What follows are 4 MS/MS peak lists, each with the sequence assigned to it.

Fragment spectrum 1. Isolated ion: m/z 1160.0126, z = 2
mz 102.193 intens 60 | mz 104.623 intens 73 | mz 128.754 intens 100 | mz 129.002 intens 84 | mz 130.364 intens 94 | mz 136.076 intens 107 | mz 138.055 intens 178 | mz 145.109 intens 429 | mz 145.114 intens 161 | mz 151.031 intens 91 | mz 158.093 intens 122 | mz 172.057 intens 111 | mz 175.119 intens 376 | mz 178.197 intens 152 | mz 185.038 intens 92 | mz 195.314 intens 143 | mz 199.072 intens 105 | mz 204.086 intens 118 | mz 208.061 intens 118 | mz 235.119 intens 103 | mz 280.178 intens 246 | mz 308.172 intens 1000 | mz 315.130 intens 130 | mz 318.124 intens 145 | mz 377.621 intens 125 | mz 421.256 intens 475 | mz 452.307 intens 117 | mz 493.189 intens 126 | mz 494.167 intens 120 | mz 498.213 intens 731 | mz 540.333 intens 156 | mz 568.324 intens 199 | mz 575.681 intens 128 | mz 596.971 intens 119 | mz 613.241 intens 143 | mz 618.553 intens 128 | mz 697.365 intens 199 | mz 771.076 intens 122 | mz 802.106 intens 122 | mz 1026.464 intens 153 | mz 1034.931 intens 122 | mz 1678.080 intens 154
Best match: (+144.10)-YIFEGSC(+57.02)EYTLAQDYC(+57.02)R - confident
Bonds covered: 8 of 16 | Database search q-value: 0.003 | Source protein: Mucin-2 (Muc5b, E9Q5I3) | Neutral mass: 2318.011 Da
Ions assigned:
mz 102.193 intens 60 = ? | mz 104.623 intens 73 = ? | mz 128.754 intens 100 = ? | mz 129.002 intens 84 = ? | mz 130.364 intens 94 = ? | mz 136.076 intens 107 = Y immonium | mz 138.055 intens 178 = ? | mz 145.109 intens 429 = intact tag | mz 145.114 intens 161 = ? | mz 151.031 intens 91 = ? | mz 158.093 intens 122 = y1-NH3 | mz 172.057 intens 111 = ? | mz 175.119 intens 376 = y1 | mz 178.197 intens 152 = ? | mz 185.038 intens 92 = ? | mz 195.314 intens 143 = ? | mz 199.072 intens 105 = ? | mz 204.086 intens 118 = ? | mz 208.061 intens 118 = ? | mz 235.119 intens 103 = ? | mz 280.178 intens 246 = a1 | mz 308.172 intens 1000 = b1 | mz 315.130 intens 130 = internal-AQD | mz 318.124 intens 145 = y2-NH3 | mz 377.621 intens 125 = ? | mz 421.256 intens 475 = b2 | mz 452.307 intens 117 = ? | mz 493.189 intens 126 = ? | mz 494.167 intens 120 = ? | mz 498.213 intens 731 = y3 | mz 540.333 intens 156 = a3 | mz 568.324 intens 199 = b3 | mz 575.681 intens 128 = ? | mz 596.971 intens 119 = ? | mz 613.241 intens 143 = y4 | mz 618.553 intens 128 = ? | mz 697.365 intens 199 = b4 | mz 771.076 intens 122 = ? | mz 802.106 intens 122 = ? | mz 1026.464 intens 153 = y8 | mz 1034.931 intens 122 = ? | mz 1678.080 intens 154 = ?

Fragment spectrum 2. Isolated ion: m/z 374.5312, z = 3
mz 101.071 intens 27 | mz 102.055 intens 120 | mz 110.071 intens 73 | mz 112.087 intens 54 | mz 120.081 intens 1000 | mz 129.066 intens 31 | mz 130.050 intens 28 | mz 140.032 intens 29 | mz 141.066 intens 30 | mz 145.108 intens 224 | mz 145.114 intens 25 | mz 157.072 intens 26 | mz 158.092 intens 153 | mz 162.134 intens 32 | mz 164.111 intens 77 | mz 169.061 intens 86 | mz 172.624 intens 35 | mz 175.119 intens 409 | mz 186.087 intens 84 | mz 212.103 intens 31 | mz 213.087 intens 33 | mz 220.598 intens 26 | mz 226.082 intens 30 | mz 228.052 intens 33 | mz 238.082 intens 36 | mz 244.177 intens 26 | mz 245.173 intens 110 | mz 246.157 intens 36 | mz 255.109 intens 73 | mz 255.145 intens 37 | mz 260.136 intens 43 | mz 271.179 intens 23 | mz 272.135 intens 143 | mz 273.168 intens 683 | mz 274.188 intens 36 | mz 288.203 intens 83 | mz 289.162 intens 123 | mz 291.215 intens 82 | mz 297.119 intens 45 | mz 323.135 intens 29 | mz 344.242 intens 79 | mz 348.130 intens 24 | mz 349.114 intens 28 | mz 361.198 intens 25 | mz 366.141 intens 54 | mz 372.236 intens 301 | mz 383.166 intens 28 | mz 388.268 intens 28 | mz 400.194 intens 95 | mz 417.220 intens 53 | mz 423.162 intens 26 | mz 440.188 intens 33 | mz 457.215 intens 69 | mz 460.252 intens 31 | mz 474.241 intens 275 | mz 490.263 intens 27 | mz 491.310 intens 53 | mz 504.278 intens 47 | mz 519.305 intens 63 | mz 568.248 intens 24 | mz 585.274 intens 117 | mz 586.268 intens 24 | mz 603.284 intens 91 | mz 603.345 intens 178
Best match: (+144.10)-QVFEGQNR - confident
Bonds covered: 7 of 7 | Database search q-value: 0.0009 | Source protein: Protein ERGIC-53 (Lman1, Q9D0F3) | Neutral mass: 1120.572 Da
Ions assigned:
mz 101.071 intens 27 = Q immonium | mz 102.055 intens 120 = E immonium | mz 110.071 intens 73 = ? | mz 112.087 intens 54 = R-NH3 immonium | mz 120.081 intens 1000 = F immonium | mz 129.066 intens 31 = ? | mz 130.050 intens 28 = ? | mz 140.032 intens 29 = ? | mz 141.066 intens 30 = ? | mz 145.108 intens 224 = intact tag | mz 145.114 intens 25 = ? | mz 157.072 intens 26 = ? | mz 158.092 intens 153 = y1-NH3 | mz 162.134 intens 32 = ? | mz 164.111 intens 77 = ? | mz 169.061 intens 86 = ? | mz 172.624 intens 35 = ? | mz 175.119 intens 409 = y1 | mz 186.087 intens 84 = internal-GQ | mz 212.103 intens 31 = ? | mz 213.087 intens 33 = ? | mz 220.598 intens 26 = ? | mz 226.082 intens 30 = ? | mz 228.052 intens 33 = ? | mz 238.082 intens 36 = ? | mz 244.177 intens 26 = ? | mz 245.173 intens 110 = a1 | mz 246.157 intens 36 = ? | mz 255.109 intens 73 = ? | mz 255.145 intens 37 = ? | mz 260.136 intens 43 = ? | mz 271.179 intens 23 = ? | mz 272.135 intens 143 = y2-NH3 | mz 273.168 intens 683 = b1 | mz 274.188 intens 36 = ? | mz 288.203 intens 83 = ? | mz 289.162 intens 123 = y2 | mz 291.215 intens 82 = ? | mz 297.119 intens 45 = ? | mz 323.135 intens 29 = ? | mz 344.242 intens 79 = a2 | mz 348.130 intens 24 = ? | mz 349.114 intens 28 = ? | mz 361.198 intens 25 = ? | mz 366.141 intens 54 = ? | mz 372.236 intens 301 = b2 | mz 383.166 intens 28 = ? | mz 388.268 intens 28 = ? | mz 400.194 intens 95 = y3-NH3 | mz 417.220 intens 53 = y3 | mz 423.162 intens 26 = ? | mz 440.188 intens 33 = ? | mz 457.215 intens 69 = y4-NH3 | mz 460.252 intens 31 = ? | mz 474.241 intens 275 = y4 | mz 490.263 intens 27 = ? | mz 491.310 intens 53 = a3 | mz 504.278 intens 47 = ? | mz 519.305 intens 63 = b3 | mz 568.248 intens 24 = ? | mz 585.274 intens 117 = y5-H2O | mz 586.268 intens 24 = ? | mz 603.284 intens 91 = y5 | mz 603.345 intens 178 = ?

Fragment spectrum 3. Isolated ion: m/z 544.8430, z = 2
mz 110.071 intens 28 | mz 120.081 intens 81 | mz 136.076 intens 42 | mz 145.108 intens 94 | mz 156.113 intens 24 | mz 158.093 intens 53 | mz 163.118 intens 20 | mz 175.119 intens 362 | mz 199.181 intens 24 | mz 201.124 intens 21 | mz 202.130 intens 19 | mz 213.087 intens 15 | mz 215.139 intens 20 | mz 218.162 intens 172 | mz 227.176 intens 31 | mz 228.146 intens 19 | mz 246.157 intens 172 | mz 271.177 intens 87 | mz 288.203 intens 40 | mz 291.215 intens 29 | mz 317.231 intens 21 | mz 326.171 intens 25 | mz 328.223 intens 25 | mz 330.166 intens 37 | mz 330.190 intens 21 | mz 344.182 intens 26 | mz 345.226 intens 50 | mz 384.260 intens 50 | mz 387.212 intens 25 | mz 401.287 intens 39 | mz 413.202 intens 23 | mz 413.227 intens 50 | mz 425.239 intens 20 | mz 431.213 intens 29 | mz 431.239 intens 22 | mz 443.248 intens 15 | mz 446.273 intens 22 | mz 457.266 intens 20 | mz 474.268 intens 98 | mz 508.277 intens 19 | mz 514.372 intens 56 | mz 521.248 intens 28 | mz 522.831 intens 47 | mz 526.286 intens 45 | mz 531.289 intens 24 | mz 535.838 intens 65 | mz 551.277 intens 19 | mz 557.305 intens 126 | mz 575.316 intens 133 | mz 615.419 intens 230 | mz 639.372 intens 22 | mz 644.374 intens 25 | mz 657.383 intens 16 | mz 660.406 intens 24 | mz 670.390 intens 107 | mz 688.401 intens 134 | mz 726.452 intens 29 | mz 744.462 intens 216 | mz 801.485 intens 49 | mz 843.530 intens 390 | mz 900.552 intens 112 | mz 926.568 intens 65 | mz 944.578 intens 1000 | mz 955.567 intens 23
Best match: (+144.10)-TVETLLLR - confident
Bonds covered: 7 of 7 | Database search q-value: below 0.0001 | Source protein: Complex I assembly factor ACAD9, mitochondrial (Acad9, Q8JZN5) | Neutral mass: 1087.671 Da
Ions assigned:
mz 110.071 intens 28 = ? | mz 120.081 intens 81 = ? | mz 136.076 intens 42 = ? | mz 145.108 intens 94 = intact tag | mz 156.113 intens 24 = ? | mz 158.093 intens 53 = y1-NH3 | mz 163.118 intens 20 = ? | mz 175.119 intens 362 = y1 | mz 199.181 intens 24 = internal-LL-CO | mz 201.124 intens 21 = ? | mz 202.130 intens 19 = ? | mz 213.087 intens 15 = ? | mz 215.139 intens 20 = internal-TL | mz 218.162 intens 172 = a1 | mz 227.176 intens 31 = internal-LL | mz 228.146 intens 19 = ? | mz 246.157 intens 172 = b1 | mz 271.177 intens 87 = y2-NH3 | mz 288.203 intens 40 = y2 | mz 291.215 intens 29 = ? | mz 317.231 intens 21 = a2 | mz 326.171 intens 25 = internal-ETL-H2O | mz 328.223 intens 25 = internal-TLL | mz 330.166 intens 37 = internal-VET | mz 330.190 intens 21 = ? | mz 344.182 intens 26 = internal-ETL | mz 345.226 intens 50 = b2 | mz 384.260 intens 50 = y3-NH3 | mz 387.212 intens 25 = ? | mz 401.287 intens 39 = y3 | mz 413.202 intens 23 = ? | mz 413.227 intens 50 = ? | mz 425.239 intens 20 = ? | mz 431.213 intens 29 = ? | mz 431.239 intens 22 = ? | mz 443.248 intens 15 = internal-VETL | mz 446.273 intens 22 = a3 | mz 457.266 intens 20 = internal-ETLL | mz 474.268 intens 98 = b3 | mz 508.277 intens 19 = ? | mz 514.372 intens 56 = y4 | mz 521.248 intens 28 = ? | mz 522.831 intens 47 = ? | mz 526.286 intens 45 = ? | mz 531.289 intens 24 = ? | mz 535.838 intens 65 = precursor-H2O^2 | mz 551.277 intens 19 = ? | mz 557.305 intens 126 = b4-H2O | mz 575.316 intens 133 = b4 | mz 615.419 intens 230 = y5 | mz 639.372 intens 22 = ? | mz 644.374 intens 25 = ? | mz 657.383 intens 16 = ? | mz 660.406 intens 24 = a5 | mz 670.390 intens 107 = b5-H2O | mz 688.401 intens 134 = b5 | mz 726.452 intens 29 = y6-H2O | mz 744.462 intens 216 = y6 | mz 801.485 intens 49 = b6 | mz 843.530 intens 390 = y7 | mz 900.552 intens 112 = ? | mz 926.568 intens 65 = ? | mz 944.578 intens 1000 = ? | mz 955.567 intens 23 = ?

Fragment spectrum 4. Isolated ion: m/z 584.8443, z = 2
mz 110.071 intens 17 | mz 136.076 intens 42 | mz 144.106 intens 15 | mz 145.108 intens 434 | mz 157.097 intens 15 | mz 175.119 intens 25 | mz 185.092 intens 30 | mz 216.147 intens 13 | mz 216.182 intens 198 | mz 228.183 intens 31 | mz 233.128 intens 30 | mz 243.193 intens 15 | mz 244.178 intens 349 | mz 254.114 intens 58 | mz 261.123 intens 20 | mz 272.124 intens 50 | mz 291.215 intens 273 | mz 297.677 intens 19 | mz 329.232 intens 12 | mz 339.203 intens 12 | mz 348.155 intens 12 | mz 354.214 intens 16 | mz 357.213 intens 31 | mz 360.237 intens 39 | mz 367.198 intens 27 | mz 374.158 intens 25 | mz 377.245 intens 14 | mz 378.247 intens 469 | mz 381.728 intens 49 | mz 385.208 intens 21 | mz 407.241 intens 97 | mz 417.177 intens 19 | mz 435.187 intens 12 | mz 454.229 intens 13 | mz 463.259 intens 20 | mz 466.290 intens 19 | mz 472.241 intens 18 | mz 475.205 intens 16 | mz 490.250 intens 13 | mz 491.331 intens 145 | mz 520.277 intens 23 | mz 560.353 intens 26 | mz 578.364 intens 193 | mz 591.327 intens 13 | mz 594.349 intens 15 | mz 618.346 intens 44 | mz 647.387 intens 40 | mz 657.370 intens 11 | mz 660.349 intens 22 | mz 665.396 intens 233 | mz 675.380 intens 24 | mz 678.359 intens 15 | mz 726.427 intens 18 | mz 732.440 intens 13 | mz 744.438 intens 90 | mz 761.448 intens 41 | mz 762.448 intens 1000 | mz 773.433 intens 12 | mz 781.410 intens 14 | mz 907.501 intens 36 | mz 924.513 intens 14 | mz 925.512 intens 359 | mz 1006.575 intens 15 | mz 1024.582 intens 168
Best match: (+144.10)-VYPSSLSK(+144.10) - confident
Bonds covered: 7 of 7 | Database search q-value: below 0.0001 | Source protein: Cullin-associated NEDD8-dissociated protein 1 (Cand1, Q6ZQ38) | Neutral mass: 1167.674 Da
Ions assigned:
mz 110.071 intens 17 = ? | mz 136.076 intens 42 = Y immonium | mz 144.106 intens 15 = ? | mz 145.108 intens 434 = intact tag | mz 157.097 intens 15 = internal-PS-CO | mz 175.119 intens 25 = ? | mz 185.092 intens 30 = internal-PS | mz 216.147 intens 13 = ? | mz 216.182 intens 198 = a1 | mz 228.183 intens 31 = ? | mz 233.128 intens 30 = internal-YP-CO | mz 243.193 intens 15 = ? | mz 244.178 intens 349 = b1 | mz 254.114 intens 58 = internal-PSS-H2O | mz 261.123 intens 20 = internal-YP | mz 272.124 intens 50 = internal-PSS | mz 291.215 intens 273 = y1 | mz 297.677 intens 19 = ? | mz 329.232 intens 12 = ? | mz 339.203 intens 12 = ? | mz 348.155 intens 12 = internal-YPS | mz 354.214 intens 16 = ? | mz 357.213 intens 31 = ? | mz 360.237 intens 39 = y2-H2O | mz 367.198 intens 27 = ? | mz 374.158 intens 25 = ? | mz 377.245 intens 14 = ? | mz 378.247 intens 469 = y2 | mz 381.728 intens 49 = y6^2 | mz 385.208 intens 21 = internal-PSSL | mz 407.241 intens 97 = b2 | mz 417.177 intens 19 = ? | mz 435.187 intens 12 = internal-YPSS | mz 454.229 intens 13 = ? | mz 463.259 intens 20 = y7^2 | mz 466.290 intens 19 = ? | mz 472.241 intens 18 = internal-PSSLS | mz 475.205 intens 16 = ? | mz 490.250 intens 13 = ? | mz 491.331 intens 145 = y3 | mz 520.277 intens 23 = ? | mz 560.353 intens 26 = y4-H2O | mz 578.364 intens 193 = y4 | mz 591.327 intens 13 = b4 | mz 594.349 intens 15 = ? | mz 618.346 intens 44 = ? | mz 647.387 intens 40 = y5-H2O | mz 657.370 intens 11 = ? | mz 660.349 intens 22 = b5-H2O | mz 665.396 intens 233 = y5 | mz 675.380 intens 24 = ? | mz 678.359 intens 15 = b5 | mz 726.427 intens 18 = ? | mz 732.440 intens 13 = ? | mz 744.438 intens 90 = y6-H2O | mz 761.448 intens 41 = ? | mz 762.448 intens 1000 = y6 | mz 773.433 intens 12 = b6-H2O | mz 781.410 intens 14 = ? | mz 907.501 intens 36 = y7-H2O | mz 924.513 intens 14 = ? | mz 925.512 intens 359 = y7 | mz 1006.575 intens 15 = ? | mz 1024.582 intens 168 = ?

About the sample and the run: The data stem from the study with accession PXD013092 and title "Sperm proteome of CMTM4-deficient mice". Species sampled: Mus musculus. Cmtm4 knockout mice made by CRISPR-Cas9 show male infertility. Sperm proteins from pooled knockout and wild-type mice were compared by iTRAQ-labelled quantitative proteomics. Experimental condition: material: sperm; itraq mix: Cmtm4 knockout and wild type. The protease here was trypsin. Spectrometer: Q Exactive.